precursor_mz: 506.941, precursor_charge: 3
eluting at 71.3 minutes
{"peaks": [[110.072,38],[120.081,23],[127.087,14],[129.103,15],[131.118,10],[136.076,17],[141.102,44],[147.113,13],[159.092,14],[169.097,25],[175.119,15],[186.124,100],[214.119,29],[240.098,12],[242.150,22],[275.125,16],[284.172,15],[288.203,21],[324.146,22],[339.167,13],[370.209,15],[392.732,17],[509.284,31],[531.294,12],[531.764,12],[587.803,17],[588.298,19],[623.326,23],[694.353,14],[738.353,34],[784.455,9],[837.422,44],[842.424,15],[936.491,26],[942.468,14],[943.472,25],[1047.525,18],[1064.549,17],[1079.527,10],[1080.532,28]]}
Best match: NVIQQVVDNPQHK
Reliability: 0.99
Alternative assignments: none
Mods: none
Elemental formula: C65H107N21O21
From protein: BPI fold-containing family A member 2 (BPIFA2, Q96DR5)
Protein positions: 230-242
Taxon: Homo sapiens
Observed mass: 1517.801 Da
Stretches of unproven order: N1-V2, I3-Q4, P10-Q11
Labelled peaks: immonium H = 110.072, y1-H2O = 129.103, y1 = 147.113, a2 = 186.124, b2 = 214.119, int. IQ = 242.150, y2 = 284.172, int. IQQ = 370.209, y4 = 509.284, y10-H2O++ = 587.803, y10-NH3++ = 588.298, y5 = 623.326, y6 = 738.353, y7 = 837.422, y8 = 936.491, y9-NH3 = 1047.525, y9 = 1064.549

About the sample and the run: Organism: Homo sapiens. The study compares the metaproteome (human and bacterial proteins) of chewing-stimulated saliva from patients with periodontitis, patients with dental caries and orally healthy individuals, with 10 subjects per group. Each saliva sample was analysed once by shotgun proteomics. Conditions of this sample: material: stimulated saliva; extract: LysC and trypsin digest; method: nano-LC C18 reversed phase, Q Exactive HF, top12 DDA HCD. Fragmentation was done with HCD.